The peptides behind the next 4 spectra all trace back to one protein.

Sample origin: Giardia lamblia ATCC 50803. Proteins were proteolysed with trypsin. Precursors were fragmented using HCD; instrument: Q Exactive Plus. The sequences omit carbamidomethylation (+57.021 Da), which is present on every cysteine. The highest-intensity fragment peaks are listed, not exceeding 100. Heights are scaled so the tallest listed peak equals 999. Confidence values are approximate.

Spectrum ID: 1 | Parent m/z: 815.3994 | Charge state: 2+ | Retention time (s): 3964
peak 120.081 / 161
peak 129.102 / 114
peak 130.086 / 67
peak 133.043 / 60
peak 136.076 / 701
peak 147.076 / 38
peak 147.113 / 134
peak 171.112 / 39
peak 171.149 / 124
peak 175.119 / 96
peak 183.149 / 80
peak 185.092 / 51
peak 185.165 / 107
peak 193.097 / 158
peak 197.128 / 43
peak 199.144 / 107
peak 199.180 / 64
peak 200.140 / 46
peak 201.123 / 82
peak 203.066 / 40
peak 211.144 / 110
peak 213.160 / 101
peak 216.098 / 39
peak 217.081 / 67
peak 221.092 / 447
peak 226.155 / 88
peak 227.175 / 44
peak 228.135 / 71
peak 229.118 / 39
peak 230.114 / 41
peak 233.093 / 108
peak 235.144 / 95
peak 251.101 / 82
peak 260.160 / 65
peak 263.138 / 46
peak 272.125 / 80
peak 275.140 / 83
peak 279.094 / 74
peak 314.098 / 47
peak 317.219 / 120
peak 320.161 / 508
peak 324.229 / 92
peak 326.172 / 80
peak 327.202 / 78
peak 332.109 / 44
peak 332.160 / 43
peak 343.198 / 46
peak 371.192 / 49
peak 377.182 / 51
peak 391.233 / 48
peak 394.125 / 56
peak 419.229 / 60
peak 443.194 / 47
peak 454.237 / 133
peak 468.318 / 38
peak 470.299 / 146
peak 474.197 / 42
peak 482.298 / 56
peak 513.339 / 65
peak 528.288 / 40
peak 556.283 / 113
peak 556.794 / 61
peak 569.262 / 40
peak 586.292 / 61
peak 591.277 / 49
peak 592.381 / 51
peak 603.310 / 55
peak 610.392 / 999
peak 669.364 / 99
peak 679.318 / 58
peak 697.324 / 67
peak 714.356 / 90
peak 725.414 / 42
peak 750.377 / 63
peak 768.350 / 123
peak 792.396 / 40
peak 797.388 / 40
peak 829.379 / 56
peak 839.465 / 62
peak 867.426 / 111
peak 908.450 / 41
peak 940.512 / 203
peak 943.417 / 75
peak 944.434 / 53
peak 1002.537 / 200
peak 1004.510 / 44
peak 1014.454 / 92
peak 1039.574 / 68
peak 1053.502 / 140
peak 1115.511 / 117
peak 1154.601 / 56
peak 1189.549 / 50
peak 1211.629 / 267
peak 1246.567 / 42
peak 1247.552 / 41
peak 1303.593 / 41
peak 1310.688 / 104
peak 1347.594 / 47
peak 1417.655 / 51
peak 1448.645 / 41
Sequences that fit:
1. VLNSYWVAQDGSYK | 99%
Fragment annotation:
mz,ion
129.102,y1-H2O
130.086,y1-NH3
136.076,imm Y
147.113,y1
185.165,a2
213.160,b2
327.202,b3
454.237,y4
569.262,y5
679.318,y6-H2O
697.324,y6
768.350,y7
867.426,y8
1053.502,y9
1303.593,y11
1417.655,y12

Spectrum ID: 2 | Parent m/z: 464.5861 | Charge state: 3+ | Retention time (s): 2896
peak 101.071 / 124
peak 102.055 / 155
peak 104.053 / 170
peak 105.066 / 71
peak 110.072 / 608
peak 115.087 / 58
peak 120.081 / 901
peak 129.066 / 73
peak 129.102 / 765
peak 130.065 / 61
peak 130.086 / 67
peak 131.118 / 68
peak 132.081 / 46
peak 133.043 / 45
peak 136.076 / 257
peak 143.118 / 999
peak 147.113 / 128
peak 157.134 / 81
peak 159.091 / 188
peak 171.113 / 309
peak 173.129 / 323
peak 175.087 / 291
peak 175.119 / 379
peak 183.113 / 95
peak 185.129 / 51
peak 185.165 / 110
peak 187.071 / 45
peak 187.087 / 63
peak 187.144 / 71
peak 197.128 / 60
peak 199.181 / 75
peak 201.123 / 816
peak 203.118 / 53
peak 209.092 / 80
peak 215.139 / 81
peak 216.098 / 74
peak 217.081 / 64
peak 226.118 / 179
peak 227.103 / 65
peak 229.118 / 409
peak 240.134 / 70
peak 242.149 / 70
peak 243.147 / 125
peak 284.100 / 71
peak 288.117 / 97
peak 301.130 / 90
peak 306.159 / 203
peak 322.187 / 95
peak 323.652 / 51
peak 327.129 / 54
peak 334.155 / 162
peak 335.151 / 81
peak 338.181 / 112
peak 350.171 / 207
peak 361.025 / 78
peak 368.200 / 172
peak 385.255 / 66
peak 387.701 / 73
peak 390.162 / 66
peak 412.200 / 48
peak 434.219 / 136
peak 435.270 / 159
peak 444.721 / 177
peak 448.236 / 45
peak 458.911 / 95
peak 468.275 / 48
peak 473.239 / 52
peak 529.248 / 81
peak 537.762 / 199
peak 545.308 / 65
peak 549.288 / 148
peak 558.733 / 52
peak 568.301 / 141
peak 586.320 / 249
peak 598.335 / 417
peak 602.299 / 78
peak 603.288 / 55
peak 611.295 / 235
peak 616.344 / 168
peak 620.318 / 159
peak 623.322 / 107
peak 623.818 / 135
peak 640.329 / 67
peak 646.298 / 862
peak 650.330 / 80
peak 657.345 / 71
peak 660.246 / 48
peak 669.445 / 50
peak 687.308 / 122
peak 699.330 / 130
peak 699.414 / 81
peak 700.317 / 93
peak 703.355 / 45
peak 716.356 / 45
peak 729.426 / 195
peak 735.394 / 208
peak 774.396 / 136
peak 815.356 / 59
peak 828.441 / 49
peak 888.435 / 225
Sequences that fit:
1. KQSEALHYLFR | 99%
Fragment annotation:
mz,ion
101.071,imm Q
102.055,imm E
110.072,imm H
120.081,b2-H2O++
136.076,imm Y
175.119,y1
240.134,b2-NH3
288.117,SEA internal
322.187,y2
368.200,y5++
435.270,y3
458.911,parent-NH3+++
473.239,b4
568.301,y9++
598.335,y4
623.322,y10-H2O++
623.818,y10-NH3++
640.329,b6-NH3
735.394,y5

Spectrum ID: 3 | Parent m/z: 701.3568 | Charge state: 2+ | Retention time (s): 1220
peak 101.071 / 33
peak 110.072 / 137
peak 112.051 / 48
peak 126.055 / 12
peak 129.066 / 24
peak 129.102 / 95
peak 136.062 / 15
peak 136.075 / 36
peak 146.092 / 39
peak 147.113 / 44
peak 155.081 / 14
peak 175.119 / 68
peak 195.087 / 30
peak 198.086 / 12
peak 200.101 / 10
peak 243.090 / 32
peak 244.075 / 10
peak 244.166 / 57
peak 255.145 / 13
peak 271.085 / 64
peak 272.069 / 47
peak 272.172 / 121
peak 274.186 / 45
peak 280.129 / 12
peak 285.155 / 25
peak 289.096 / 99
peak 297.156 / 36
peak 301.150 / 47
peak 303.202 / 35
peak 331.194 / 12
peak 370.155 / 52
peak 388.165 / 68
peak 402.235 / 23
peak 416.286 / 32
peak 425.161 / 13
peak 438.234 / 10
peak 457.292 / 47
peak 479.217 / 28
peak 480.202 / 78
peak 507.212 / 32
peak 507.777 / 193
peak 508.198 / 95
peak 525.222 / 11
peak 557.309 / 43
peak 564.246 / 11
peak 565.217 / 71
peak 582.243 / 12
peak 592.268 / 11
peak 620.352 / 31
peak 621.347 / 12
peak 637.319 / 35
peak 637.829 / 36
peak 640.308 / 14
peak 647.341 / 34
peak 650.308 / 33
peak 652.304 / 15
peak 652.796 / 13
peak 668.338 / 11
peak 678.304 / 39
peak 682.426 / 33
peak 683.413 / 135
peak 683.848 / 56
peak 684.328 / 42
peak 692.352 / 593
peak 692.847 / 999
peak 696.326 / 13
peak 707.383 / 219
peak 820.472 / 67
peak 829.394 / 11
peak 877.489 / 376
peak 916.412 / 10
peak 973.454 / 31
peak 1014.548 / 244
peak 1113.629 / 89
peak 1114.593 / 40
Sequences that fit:
1. QCVHGISYGKPR | 99%
Fragment annotation:
mz,ion
101.071,a1
110.072,imm H
136.075,imm Y
175.119,y1
195.087,HG internal
255.145,y2-NH3
271.085,b2-H2O
272.069,b2-NH3
272.172,y2
289.096,b2
370.155,b3-H2O
388.165,b3
457.292,y4
507.212,b4-H2O
507.777,y9++
508.198,b4-NH3
525.222,b4
557.309,y10++
565.217,b5-NH3
582.243,b5
620.352,y5
637.319,y11++
678.304,b6-NH3
692.352,parent-H2O++
692.847,parent-NH3++
707.383,y6
820.472,y7
877.489,y8
1014.548,y9
1113.629,y10

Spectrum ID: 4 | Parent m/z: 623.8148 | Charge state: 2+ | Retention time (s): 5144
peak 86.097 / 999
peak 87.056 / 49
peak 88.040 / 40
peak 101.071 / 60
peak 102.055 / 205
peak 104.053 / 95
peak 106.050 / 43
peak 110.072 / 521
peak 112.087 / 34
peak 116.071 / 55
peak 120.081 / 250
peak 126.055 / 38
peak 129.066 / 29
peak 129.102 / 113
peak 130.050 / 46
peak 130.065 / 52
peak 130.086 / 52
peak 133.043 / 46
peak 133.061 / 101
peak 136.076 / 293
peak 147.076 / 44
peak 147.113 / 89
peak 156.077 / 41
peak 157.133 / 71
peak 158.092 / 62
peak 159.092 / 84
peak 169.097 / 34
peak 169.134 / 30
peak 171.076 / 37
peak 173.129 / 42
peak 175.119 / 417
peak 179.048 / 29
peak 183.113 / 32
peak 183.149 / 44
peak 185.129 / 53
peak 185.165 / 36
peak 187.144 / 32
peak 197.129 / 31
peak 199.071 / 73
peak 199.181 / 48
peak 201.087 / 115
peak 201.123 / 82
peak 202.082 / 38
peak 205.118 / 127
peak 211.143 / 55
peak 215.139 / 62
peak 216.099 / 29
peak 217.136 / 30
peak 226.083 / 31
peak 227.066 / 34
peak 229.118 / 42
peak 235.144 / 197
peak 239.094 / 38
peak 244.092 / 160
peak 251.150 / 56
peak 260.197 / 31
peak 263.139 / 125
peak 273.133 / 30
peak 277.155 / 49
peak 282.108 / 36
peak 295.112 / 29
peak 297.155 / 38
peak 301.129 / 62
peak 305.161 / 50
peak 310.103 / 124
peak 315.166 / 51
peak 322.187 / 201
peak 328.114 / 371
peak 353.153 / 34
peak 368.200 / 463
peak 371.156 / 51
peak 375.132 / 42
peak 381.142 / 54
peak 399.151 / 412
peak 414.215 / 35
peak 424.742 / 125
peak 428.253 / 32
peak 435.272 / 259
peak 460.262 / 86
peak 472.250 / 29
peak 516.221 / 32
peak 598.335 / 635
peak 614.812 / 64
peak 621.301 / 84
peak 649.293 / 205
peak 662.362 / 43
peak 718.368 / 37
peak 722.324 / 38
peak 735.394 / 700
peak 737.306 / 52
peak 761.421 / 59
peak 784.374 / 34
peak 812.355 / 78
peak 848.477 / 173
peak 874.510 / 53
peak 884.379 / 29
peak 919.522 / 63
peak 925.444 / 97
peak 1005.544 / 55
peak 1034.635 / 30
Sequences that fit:
1. (-17.03)-QSEALHYLFR | 99%
Fragment annotation:
mz,ion
86.097,imm L/I
101.071,imm Q
102.055,imm E
110.072,imm H
112.087,imm R-NH3
120.081,imm F
136.076,imm Y
157.133,AL-CO internal
158.092,y1-NH3
171.076,a2
175.119,y1
185.129,AL internal
199.071,b2
201.087,EA internal
251.150,LH internal
273.133,HY-CO internal
277.155,YL internal
301.129,HY internal
305.161,y2-NH3
310.103,b3-H2O
322.187,y2
328.114,b3
368.200,y5++
371.156,a4
381.142,b4-H2O
399.151,b4
414.215,LHY internal
424.742,y6++
435.272,y3
460.262,y7++
598.335,y4
614.812,parent-H2O++
621.301,a6
649.293,b6
718.368,y5-NH3
735.394,y5
812.355,b7
848.477,y6
919.522,y7
925.444,b8

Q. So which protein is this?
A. Ribosomal protein L15 (GL50803_008001, A8B8Z6, Giardia intestinalis).

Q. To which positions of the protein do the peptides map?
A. KQSEALHYLFR (14-24), QSEALHYLFR (15-24), QCVHGISYGKPR (74-85), VLNSYWVAQDGSYK (115-128).

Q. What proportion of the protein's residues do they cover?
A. 18% coverage, from 37 of 204 residues.